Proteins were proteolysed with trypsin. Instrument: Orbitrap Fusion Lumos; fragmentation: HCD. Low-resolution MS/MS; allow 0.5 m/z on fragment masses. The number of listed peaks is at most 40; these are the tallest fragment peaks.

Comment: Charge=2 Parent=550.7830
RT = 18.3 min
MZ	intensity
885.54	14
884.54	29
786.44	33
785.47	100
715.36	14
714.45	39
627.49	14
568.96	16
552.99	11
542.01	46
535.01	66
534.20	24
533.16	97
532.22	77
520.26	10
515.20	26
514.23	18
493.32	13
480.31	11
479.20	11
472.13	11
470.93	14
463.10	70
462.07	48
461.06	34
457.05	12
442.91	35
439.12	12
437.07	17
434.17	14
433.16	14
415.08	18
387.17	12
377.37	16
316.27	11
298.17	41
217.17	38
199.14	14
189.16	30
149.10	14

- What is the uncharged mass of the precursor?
  Multiplying (m/z − 1.00728) by 2 gives a neutral mass of 1099.551 Da.

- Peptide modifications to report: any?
  Nope.

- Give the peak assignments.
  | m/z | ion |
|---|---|
| 377.37 | y3 |
| 514.23 | y4 |
| 627.49 | y5 |
| 714.45 | y6 |
| 785.47 | y7 |
| 884.54 | y8 |
| 442.91 | y8 2+ |
| 493.32 | y9 2+ |
| 217.17 | b2 |
| 316.27 | b3 |
| 387.17 | b4 |
| 199.14 | b2-H2O |
| 298.17 | b3-H2O |
| 189.16 | a2 |
| 542.01 | parent-H2O 2+ |
| 715.36 | y6 isotope |
| 786.44 | y7 isotope |
| 885.54 | y8 isotope |

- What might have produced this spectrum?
  1. DTVASLHTEK: 99%